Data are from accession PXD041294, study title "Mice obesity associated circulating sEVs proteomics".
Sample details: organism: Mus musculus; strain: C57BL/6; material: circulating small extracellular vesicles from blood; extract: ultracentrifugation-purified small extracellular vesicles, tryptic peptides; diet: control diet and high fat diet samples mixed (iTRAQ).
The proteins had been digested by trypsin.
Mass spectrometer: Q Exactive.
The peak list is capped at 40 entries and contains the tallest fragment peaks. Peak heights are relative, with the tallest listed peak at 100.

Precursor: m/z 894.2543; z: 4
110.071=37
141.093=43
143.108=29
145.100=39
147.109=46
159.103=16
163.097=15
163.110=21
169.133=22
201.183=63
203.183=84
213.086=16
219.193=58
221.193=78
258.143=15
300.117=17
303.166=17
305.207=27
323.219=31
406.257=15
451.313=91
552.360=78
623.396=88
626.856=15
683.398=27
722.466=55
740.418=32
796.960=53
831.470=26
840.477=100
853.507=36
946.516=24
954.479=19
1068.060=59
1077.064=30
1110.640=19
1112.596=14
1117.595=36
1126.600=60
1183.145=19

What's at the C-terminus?
That is lysine (K).

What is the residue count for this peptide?
It has 26 residues.

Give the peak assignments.
451.313 y1; 552.360 y2; 623.396 y3; 722.466 y4; 853.507 y5; 1110.640 y8; 406.257 b1; 626.856 b6^2; 683.398 b7^2; 740.418 b8^2; 796.960 b9^2; 840.477 b10^2; 946.516 b12^2; 1077.064 b15^2; 1126.600 b16^2; 1183.145 b17^2; 831.470 b10-H2O^2; 1068.060 b15-H2O^2; 1117.595 b16-H2O^2; 213.086 PD internal; 258.143 SGL internal; 300.117 SPD internal

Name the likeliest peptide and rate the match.
(itraq8)-TGPMK(itraq8)EINLSPDSSSVIVSGLMVATK(itraq8), almost certain, 99%